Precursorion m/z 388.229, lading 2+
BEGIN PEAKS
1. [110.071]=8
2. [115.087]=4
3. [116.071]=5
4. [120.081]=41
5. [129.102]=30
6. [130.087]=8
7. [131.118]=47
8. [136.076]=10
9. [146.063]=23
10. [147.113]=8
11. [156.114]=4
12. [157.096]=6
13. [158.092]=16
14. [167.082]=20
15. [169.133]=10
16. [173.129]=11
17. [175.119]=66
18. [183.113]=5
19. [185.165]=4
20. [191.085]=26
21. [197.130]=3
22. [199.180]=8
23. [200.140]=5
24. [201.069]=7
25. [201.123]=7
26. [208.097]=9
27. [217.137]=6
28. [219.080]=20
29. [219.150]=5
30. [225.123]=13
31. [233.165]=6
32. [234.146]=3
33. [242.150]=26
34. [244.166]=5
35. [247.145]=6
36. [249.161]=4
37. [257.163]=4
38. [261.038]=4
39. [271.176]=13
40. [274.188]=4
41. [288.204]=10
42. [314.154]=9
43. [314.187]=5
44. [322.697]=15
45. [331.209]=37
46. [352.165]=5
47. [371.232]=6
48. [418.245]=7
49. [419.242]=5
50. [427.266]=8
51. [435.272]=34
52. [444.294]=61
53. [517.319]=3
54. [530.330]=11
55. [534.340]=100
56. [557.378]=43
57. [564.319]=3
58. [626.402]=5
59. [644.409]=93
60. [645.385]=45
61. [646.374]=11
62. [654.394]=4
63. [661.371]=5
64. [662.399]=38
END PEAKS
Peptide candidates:
* MSILGVR	0.99
Formula: C33H62N10O9S
Explained intensity: 38%
Species: Homo sapiens
Neutral mass: 774.443 Da
Annotated peaks:
- 175.119: y1
- 274.188: y2
- 331.209: y3
- 444.294: y4
- 557.378: y5
- 644.409: y6
- 219.080: b2
- 158.092: y1-NH3
- 257.163: y2-NH3
- 427.266: y4-NH3
- 626.402: y6-H2O
- 201.069: b2-H2O
- 314.154: b3-H2O
- 191.085: a2
- 371.232: internal-SILG

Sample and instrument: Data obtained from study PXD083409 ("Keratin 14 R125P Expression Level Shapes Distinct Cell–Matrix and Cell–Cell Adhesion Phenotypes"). organism=Homo sapiens. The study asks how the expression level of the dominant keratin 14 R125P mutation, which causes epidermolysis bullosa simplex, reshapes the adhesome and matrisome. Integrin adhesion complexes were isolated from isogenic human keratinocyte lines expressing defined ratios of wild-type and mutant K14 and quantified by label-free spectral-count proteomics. Conditions of this sample: material: integrin adhesion complexes from keratinocytes; time: 72 h culture; extract: DTBP-crosslinked integrin adhesion complex isolation, in-gel trypsin digestion. Enzyme used for proteolysis: trypsin. MS/MS acquired on Q Exactive HF.